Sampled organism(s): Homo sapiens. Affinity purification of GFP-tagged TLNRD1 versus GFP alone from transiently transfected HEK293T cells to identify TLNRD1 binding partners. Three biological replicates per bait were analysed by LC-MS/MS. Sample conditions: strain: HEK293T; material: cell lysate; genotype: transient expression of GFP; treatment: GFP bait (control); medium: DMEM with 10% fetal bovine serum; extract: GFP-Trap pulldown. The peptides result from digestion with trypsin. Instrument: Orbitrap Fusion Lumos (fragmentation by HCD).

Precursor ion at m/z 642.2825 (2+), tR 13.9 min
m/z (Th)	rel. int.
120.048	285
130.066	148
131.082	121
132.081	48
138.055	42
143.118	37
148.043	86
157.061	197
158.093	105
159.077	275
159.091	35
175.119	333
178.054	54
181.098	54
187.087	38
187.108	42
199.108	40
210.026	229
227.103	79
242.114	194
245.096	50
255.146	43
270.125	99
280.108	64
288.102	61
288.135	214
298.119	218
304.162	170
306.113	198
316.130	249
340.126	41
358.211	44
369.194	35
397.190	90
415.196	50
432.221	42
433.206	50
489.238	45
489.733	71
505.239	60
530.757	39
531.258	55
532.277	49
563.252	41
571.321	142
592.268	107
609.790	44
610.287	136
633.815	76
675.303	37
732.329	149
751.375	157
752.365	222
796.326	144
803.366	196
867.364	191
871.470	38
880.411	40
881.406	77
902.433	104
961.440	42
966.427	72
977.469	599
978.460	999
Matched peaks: 175.119 y1, 304.162 y2, 433.206 y3, 532.277 y4, 752.365 y6, 881.406 y7, 978.460 y8, 489.733 y8 2+, 563.252 y9 2+, 159.077 b2, 306.113 b3, 158.093 y1-NH3, 415.196 y3-H2O, 961.440 y8-NH3, 242.114 b3-CH4SO, 288.102 b3-H2O, 131.082 a2, 610.287 p-CH4SO 2+, 675.303 int. PEGYVQ(+0.98)
Shortlist:
* SAM(+15.99)PEGYVQ(+0.98)ER 0.95
Mods: oxidation on M3 and deamidation on Q9; Molecular formula: C53H82N14O21S; Mass error: +0.4 ppm; Cleavages seen: 8 of 10; Protein: Green fluorescent protein (GFP, P42212); Precursor neutral mass: 1282.550 Da; Stretches of unproven order: S1-A2, G6-Y7